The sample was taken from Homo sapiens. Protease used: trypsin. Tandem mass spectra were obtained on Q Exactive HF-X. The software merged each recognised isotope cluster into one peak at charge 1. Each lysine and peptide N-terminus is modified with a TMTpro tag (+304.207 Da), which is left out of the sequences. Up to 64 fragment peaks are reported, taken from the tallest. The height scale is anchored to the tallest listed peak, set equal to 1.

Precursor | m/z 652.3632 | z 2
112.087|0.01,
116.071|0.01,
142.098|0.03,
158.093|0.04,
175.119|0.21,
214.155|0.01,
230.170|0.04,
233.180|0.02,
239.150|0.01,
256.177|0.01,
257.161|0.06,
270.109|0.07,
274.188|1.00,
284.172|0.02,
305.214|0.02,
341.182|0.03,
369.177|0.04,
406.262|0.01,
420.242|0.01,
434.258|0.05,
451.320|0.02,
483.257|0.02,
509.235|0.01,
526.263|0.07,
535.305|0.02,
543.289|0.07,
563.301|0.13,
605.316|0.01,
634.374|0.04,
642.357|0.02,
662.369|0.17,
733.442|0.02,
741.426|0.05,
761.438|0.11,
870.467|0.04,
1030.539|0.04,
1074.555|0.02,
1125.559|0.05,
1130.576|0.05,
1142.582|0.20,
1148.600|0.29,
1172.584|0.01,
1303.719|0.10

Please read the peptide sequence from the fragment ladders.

With a charge of 2+, the precursor at m/z 652.3632 amounts to 1302.712 Da as a neutral molecule.

y fragments, read from the C-terminus, starting with one water and one proton (19.018):
y1 175.119: +156.101 = R
y2 274.188: +99.069 = V
y? 543.289: +269.101 = a gap that this step does not resolve
y? 642.357: +99.068 = V
y? 741.426: +99.069 = V
y? 870.467: +129.041 = E
Going from the last y ion to the whole peptide (MH+): 433.25 = E with the terminal +304.21

b series, reading in from the N-terminus, initial value a proton (1.007):
b1 434.258: +433.251 = E with the terminal +304.21
b2 563.301: +129.043 = E
b3 662.369: +99.068 = V
b4 761.438: +99.069 = V
b? 1030.539: +269.101 = a gap that this step does not resolve
Last b ion to MH+ minus water: 255.17 = a gap consistent with R + V

Result: EEVV{269.101}VR, incomplete where a mass is shown.

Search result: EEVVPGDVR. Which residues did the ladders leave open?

269.101: PGD, 269.101 by calculation
The peptide's calculated mass is 1302.710 Da.

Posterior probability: 0.99
Assigned peaks:
- y(2), 274.188
- y(1), 175.119
- b(3), 662.369
- b(2), 563.301
- b(4), 761.438
- p, 1303.719
- y(5)-NH3, 526.263
- int. PGD, 270.109
- y(5), 543.289
- y(2)-NH3, 257.161
- y(7), 741.426
- b(1), 434.258
- y(1)-NH3, 158.093
- int. VPGD, 369.177
- b(7), 1030.539
- a(3), 634.374
- y(8), 870.467
- intact tag, 305.214
- y(6), 642.357
- a(4), 733.442
- a(2), 535.305
- immonium R-NH3, 112.087
- y(2)-H2O, 256.177
- a(1), 406.262